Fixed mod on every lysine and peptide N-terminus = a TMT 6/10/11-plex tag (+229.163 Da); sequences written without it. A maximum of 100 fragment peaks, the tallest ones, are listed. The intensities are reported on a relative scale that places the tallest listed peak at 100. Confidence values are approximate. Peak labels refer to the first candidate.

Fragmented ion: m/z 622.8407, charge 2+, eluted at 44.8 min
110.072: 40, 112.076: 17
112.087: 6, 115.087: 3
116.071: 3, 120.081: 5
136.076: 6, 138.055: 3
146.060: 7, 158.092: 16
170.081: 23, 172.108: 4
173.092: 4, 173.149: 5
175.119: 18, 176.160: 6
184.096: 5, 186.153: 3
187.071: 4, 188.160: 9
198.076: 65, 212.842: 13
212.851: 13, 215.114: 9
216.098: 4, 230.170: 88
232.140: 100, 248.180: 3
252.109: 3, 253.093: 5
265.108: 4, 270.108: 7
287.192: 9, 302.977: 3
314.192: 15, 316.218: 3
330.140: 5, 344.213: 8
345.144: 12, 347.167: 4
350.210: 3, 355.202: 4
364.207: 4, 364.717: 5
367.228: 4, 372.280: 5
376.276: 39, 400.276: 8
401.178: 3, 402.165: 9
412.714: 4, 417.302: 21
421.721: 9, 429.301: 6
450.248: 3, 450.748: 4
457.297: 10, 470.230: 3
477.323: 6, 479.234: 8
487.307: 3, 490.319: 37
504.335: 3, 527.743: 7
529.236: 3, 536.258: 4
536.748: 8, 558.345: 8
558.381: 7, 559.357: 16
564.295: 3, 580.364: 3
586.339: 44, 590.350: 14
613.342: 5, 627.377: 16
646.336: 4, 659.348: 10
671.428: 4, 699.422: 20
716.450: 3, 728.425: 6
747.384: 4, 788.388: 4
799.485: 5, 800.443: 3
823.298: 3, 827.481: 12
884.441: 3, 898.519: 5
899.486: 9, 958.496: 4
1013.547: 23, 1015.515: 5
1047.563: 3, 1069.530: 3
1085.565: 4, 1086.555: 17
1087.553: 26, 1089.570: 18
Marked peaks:
175.119	y1
232.140	y2
347.167	y3
659.348	y6
788.388	y7
958.496	y9
287.192	b1
344.213	b2
457.297	b3
586.339	b4
699.422	b5
827.481	b6
898.519	b7
1013.547	b8
158.092	y1-NH3
215.114	y2-NH3
330.140	y3-NH3
401.178	y4-NH3
529.236	y5-NH3
884.441	y8-NH3
316.218	a2
429.301	a3
558.345	a4
671.428	a5
799.485	a6
112.087	imm. R-NH3
230.170	whole tag
Potential peptides:
#1 GGLELQADGR (prob. 0.99)
PTMs: only the fixed ones | Formula: C49[13C]4H90N15[15N]O18 | Theoretical neutral mass: 1243.6724 Da | Precursor error: -4.4 ppm | Share of listed intensity explained: 39% | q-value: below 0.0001 | Protein: Obscurin (OBSCN, A0A9L0SKN7) | Protein positions: 4954-4963 | Precursor neutral mass: 1243.667 Da | Order not fixed by the main ion series: none

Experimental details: Sample from Equus caballus. The study asks which molecular changes drive myofibrillar myopathy (MFM) in Warmblood horses. Gluteus medius biopsies from 5 MFM and 4 control Warmblood horses were profiled by TMT10 quantitative proteomics alongside a separate mRNA-seq dataset. The protease here was trypsin. Instrument used: Q Exactive HF.